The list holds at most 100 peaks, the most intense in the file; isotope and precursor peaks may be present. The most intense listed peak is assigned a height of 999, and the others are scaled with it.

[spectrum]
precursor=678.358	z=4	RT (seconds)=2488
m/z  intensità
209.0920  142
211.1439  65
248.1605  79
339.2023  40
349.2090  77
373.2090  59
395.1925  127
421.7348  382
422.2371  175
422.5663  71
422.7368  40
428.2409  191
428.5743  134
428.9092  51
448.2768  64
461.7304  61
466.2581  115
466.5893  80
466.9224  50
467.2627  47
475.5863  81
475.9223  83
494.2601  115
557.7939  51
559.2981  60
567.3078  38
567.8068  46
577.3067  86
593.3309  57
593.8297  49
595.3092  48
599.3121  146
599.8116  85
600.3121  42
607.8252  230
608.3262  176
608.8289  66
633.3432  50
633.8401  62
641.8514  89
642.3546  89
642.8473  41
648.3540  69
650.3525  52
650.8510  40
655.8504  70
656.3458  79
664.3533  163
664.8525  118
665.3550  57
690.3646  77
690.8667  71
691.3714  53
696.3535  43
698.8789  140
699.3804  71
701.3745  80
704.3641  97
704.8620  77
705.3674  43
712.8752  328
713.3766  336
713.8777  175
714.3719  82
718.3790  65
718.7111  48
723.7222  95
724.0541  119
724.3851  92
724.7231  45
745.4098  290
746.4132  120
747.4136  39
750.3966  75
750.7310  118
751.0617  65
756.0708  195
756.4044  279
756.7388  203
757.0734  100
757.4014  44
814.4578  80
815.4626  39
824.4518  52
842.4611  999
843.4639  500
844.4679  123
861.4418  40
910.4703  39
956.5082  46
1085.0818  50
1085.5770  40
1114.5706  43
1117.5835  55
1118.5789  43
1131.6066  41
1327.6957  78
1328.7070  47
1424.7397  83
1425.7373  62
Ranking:
1. [Carbamidomethyl]-EPLPPIQQHIWNMLNPPAEVTTK: uncertain
2. EPLPPIQQH[Carbamidomethyl]IWNMLNPPAEVTTK: outside chance
Precursor neutral mass: 2709.403 Da
Labelled peaks under the best match: {"248.1605": "y2", "349.2090": "y3", "448.2768": "y4", "648.3540": "y6", "745.4098": "y7", "373.2090": "y7^2", "842.4611": "y8", "421.7348": "y8^2", "956.5082": "y9", "494.2601": "b4", "698.8789": "b11^2", "824.4518": "y8-H2O", "690.3646": "b11-NH3^2", "339.2023": "internal PIQ", "395.1925": "internal PPAE", "422.2371": "internal LNPP", "467.2627": "internal PIQQ", "595.3092": "internal PPAEVT", "701.3745": "internal PPIQQH", "690.8667": "b11-NH3^2 13C", "691.3714": "b11-NH3^2 13C2", "699.3804": "b11^2 13C", "746.4132": "y7 13C", "747.4136": "y7 13C2", "843.4639": "y8 13C", "844.4679": "y8 13C2"}

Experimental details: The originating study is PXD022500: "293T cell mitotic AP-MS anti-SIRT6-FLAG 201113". Taxon: Homo sapiens. The sample: strain: HEK293T; material: cells; treatment: paclitaxel (mitotic arrest); time: mitosis; medium: DMEM with 10% fetal bovine serum; extract: anti-FLAG immunoprecipitation, in-gel digest. Proteolytic enzyme: trypsin. Which instrument and fragmentation? Q Exactive HF and HCD.